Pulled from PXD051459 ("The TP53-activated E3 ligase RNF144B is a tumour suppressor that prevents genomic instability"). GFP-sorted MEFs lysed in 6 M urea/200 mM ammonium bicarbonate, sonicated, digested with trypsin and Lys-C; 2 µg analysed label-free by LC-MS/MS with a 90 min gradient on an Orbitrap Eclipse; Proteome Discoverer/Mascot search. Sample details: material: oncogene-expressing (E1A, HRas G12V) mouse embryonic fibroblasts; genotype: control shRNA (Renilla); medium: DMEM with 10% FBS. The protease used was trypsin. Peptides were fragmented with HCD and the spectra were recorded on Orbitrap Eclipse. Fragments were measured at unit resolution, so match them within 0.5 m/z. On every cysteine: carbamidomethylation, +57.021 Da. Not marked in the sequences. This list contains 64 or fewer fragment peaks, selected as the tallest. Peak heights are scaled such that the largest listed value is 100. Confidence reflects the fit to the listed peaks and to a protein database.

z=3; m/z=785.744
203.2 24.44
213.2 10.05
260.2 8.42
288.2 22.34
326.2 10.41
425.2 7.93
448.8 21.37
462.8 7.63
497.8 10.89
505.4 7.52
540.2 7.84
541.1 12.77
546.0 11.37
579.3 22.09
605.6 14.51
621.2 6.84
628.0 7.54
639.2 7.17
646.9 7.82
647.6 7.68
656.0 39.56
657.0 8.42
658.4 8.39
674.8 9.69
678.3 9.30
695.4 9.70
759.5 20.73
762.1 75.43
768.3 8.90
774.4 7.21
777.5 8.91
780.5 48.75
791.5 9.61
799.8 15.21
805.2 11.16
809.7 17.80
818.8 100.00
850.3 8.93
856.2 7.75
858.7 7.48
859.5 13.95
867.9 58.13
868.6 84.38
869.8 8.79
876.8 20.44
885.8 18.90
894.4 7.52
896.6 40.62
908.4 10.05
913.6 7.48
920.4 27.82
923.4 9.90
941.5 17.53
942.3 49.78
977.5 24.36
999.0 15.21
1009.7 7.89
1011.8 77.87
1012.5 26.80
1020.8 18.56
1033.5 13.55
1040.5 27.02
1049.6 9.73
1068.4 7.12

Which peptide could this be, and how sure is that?
1) RGIHCAIDASQTPDIVFASILA, very strong

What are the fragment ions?
y2+ (203.2), b9++ (497.8), b16+++ (579.3), b11++ (605.6), y6+ (621.2), b12-H2O++ (646.9), b12++ (656.0), b6-NH3+ (678.3), b6+ (695.4), b14++ (762.1), b7-NH3+ (791.5), b15++ (818.8), b16++ (867.9), b8+ (923.4), b17++ (941.5), b19-H2O++ (1011.8), b19++ (1020.8)

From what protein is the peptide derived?
Adenylate kinase 2, mitochondrial (Ak2, Q9WTP6), residues 204 to 225.

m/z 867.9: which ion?
m/z: 867.9 | Ion: b16++ | Description: the first 16 residues (RGIHCAIDASQTPDIV), charge 2+

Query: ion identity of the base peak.
The peak at m/z 818.8 is assigned to b15++, which represents the first 15 residues (RGIHCAIDASQTPDI), charge 2+.